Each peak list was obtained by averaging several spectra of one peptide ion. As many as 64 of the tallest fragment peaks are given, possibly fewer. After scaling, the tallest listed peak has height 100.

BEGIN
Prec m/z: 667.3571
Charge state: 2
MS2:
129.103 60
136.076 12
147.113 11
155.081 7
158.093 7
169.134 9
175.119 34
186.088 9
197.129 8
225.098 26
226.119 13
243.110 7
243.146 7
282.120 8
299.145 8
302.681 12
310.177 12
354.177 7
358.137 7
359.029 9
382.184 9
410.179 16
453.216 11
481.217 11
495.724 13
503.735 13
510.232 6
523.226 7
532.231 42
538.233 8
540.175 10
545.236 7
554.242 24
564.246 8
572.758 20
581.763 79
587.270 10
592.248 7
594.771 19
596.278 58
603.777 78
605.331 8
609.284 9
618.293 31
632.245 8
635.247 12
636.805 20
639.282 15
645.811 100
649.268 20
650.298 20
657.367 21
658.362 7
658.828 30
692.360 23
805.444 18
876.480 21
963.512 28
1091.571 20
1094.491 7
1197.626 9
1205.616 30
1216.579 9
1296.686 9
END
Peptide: KNQSALSTSIER
Estimated confidence: 99%
Alternative assignments: none in contention
PTMs: none
Monoisotopic mass: 1332.6997 Da
Bonds covered: 8 of 11
Residues the ladder does not order: T8-E11
Assigned peaks: 158.09 y1-NH3 | 175.12 y1 | 226.12 b2-NH3 | 243.15 b2 | 354.18 b3-NH3 | 605.33 y5 | 692.36 y6 | 805.44 y7 | 876.48 y8 | 963.51 y9 | 1091.57 y10 | 1205.62 y11

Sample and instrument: The sample was taken from Escherichia coli. Note that fragmentation was by HCD.